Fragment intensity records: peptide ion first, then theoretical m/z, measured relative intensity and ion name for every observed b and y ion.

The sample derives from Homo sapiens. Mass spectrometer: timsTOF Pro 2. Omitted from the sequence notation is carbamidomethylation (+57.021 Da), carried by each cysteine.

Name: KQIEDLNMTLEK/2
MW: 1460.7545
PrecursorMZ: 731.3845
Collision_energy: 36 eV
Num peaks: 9
499.2875 73 b4
735.3705 100 y6
848.4546 69 y7
963.4816 59 y8
972.4819 12 b8
1073.5295 28 b9
1092.5242 62 y9
1186.6136 63 b10
1205.6083 41 y10

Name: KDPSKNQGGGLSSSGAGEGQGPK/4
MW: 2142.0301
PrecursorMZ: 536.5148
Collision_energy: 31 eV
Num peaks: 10
244.1656 56 y2
301.1870 67 y3
485.2411 61 b10 2+
486.2671 96 y5
541.7831 100 b11 2+
615.3097 36 y6
672.3311 42 y7
673.3207 47 y16 2+
743.3682 46 y8
800.3897 65 y9

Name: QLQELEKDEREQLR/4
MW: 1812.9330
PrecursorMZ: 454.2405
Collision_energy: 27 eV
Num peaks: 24
242.1499 8 b2
288.2030 7 y2
351.2063 19 y5 2+
370.2085 7 b3
415.7276 100 y6 2+
416.2616 11 y3
473.2411 56 y7 2+
499.2511 5 b4
537.2885 64 y8 2+
545.3042 32 y4
557.2748 7 b9 2+
601.8098 84 y9 2+
612.3351 2 b5
635.3253 4 b10 2+
658.3519 37 y10 2+
699.8466 2 b11 2+
701.4053 11 y5
722.8732 26 y11 2+
741.3777 1 b6
786.9025 6 y12 2+
830.4479 5 y6
945.4749 5 y7
984.4996 4 b8
1073.5698 6 y8

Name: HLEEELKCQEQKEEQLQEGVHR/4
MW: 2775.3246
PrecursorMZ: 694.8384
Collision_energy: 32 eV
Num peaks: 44
251.1503 19 b2
312.1779 5 y2
363.1881 20 y6 2+
380.1928 16 b3
411.2463 14 y3
419.7301 20 y7 2+
440.2322 16 b7 2+
468.2677 46 y4
483.7594 15 y8 2+
509.2354 27 b4
520.2475 9 b8 2+
584.2768 14 b9 2+
597.3104 100 y5
612.8020 10 y10 2+
638.2780 38 b5
648.7981 13 b10 2+
676.8495 14 y11 2+
712.8274 16 b11 2+
725.3689 88 y6
740.8788 10 y12 2+
751.3621 38 b6
776.8749 10 b12 2+
805.4001 18 y13 2+
838.4530 9 y7
841.3961 14 b13 2+
869.4294 5 y14 2+
879.4570 13 b7
905.9174 14 b14 2+
949.4447 15 y15 2+
966.5115 15 y8
969.9467 19 b15 2+
1013.4922 21 y16 2+
1026.4888 12 b16 2+
1039.4877 3 b8
1070.0342 14 y17 2+
1090.5181 13 b17 2+
1095.5542 13 y9
1155.0393 5 b18 2+
1183.5500 6 b19 2+
1199.0768 13 y19 2+
1224.5968 10 y10
1233.0842 9 b20 2+
1296.5889 11 b10
1352.6917 14 y11

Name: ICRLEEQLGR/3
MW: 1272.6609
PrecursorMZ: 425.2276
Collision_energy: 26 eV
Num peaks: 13
274.1220 4 b2
345.2245 14 y3
430.2231 12 b3
473.2831 18 y4
500.7803 13 y8 2+
543.3072 5 b4
580.7957 100 y9 2+
602.3256 14 y5
672.3497 6 b5
731.3682 9 y6
801.3923 8 b6
844.4523 12 y7
929.4509 7 b7

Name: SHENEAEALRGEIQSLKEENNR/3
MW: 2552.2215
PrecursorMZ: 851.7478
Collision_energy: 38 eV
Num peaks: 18
225.0982 93 b2
289.1619 80 y2
354.1408 100 b3
403.2048 70 y3
532.2474 50 y4
597.2263 49 b5
661.2900 70 y5
662.2998 45 b12 2+
782.8712 69 b14 2+
786.9081 27 y13 2+
789.3849 47 y6
946.9767 86 b17 2+
979.0085 60 y17 2+
981.4272 27 b9
989.5010 65 y8
1043.5298 63 y18 2+
1100.5513 94 y19 2+
1165.0725 91 y20 2+

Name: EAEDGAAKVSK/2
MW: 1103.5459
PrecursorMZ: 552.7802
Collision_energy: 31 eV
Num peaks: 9
333.2133 54 y3
461.3082 19 y4
532.3453 55 y5
603.3824 43 y6
660.4039 100 y7
772.3472 19 b8
775.4308 50 y8
904.4734 43 y9
975.5106 30 y10

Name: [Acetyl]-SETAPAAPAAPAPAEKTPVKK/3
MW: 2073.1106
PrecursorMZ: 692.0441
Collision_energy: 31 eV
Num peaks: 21
259.0925 46 b2
275.2078 39 y2
360.1401 29 b3
431.1772 25 b4
471.3289 81 y4
499.3057 46 y9 2+
618.8691 52 y12 2+
654.3877 67 y13 2+
700.4716 33 y6
702.9141 63 y14 2+
738.4327 76 y15 2+
773.9512 52 y16 2+
822.4776 100 y17 2+
829.5142 10 y7
857.9962 27 y18 2+
908.5200 28 y19 2+
997.6041 23 y9
1165.6940 5 y11
1236.7311 18 y12
1307.7682 14 y13
1404.8209 20 y14